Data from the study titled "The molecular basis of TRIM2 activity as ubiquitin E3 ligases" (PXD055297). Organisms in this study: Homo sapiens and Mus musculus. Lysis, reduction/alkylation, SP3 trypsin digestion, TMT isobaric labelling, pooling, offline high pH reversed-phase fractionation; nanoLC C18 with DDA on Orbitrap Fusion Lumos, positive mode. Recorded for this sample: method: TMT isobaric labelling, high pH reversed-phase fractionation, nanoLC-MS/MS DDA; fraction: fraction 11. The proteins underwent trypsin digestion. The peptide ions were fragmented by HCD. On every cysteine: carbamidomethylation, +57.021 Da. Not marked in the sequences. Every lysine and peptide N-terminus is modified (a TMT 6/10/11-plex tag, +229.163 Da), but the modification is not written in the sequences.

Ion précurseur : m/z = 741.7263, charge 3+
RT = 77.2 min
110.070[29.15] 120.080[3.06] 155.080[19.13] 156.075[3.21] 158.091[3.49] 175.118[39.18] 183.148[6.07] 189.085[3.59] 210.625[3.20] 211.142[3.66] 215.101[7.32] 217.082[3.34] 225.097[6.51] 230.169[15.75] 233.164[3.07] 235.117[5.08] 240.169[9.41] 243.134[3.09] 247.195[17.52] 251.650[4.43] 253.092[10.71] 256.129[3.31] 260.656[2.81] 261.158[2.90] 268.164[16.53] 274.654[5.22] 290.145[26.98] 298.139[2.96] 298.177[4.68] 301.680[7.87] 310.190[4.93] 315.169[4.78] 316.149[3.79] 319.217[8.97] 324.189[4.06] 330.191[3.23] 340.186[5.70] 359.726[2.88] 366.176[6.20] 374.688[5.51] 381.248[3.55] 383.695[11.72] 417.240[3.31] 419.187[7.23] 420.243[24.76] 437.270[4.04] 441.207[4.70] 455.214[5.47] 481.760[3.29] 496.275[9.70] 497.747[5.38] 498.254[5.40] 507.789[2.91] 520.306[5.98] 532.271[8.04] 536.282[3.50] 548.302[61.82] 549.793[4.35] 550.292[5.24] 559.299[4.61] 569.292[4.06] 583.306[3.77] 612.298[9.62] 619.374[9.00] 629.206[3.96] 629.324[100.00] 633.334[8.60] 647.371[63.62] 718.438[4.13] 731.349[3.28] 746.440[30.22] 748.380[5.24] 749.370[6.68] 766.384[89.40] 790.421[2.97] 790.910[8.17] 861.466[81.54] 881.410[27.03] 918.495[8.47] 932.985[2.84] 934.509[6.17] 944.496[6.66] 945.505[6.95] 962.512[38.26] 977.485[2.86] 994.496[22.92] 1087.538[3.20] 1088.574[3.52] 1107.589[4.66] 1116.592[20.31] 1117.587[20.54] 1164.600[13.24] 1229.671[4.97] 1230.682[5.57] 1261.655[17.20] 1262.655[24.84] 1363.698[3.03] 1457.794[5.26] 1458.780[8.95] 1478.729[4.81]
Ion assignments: 629.324 y5; 766.384 y6; 861.466 b5; 647.371 b3; 548.302 b2; 175.118 y1; 962.512 b6; 746.440 b4; 110.070 imm(H); 881.410 y7; 290.145 y2; 1262.655 y11 13C; 420.243 b1; 994.496 y8; 1117.587 b8 13C; 1116.592 b8; 155.080 internal PG; 1261.655 y11; 268.164 internal PGI; 230.169 tag ion; 1164.600 y10; 383.695 y6++; 253.092 internal DH; 496.275 internal PGILD; 612.298 y5-NH3; 619.374 a3; 633.334 internal PGILDH; 532.271 y4; 215.101 internal VD; 419.187 y3; 945.505 b6-H2O 13C; 944.496 b6-H2O; 225.097 internal DH-CO; 366.176 internal LDH; 183.148 internal PL-CO; 520.306 a2; 340.186 internal PLE; 1230.682 b9 13C; 374.688 y6-H2O++; 455.214 internal PLED; 497.747 y8++; 1457.794 b11; 748.380 y6-H2O; 235.117 internal HP; 1229.671 b9; 315.169 y5++; 441.207 y7++; 1107.589 y9; 316.149 internal VDT; 211.142 internal PL; 189.085 internal DT-CO; 381.248 internal PGIL; 158.091 y1-NH3; 217.082 internal DT; 256.129 internal TPG; 243.134 internal LE; 298.139 internal VDT-H2O
Candidate peptides:
  W[Trp->Kynurenin]QVVDTPGILDHPLEDR (prob. 0.90)
Molecular formula: C96[13C]4H156N25[15N]O31
Theoretical neutral mass: 2222.1534 Da
Cleavages seen: 16 of 16
Precursor neutral mass: 2222.157 Da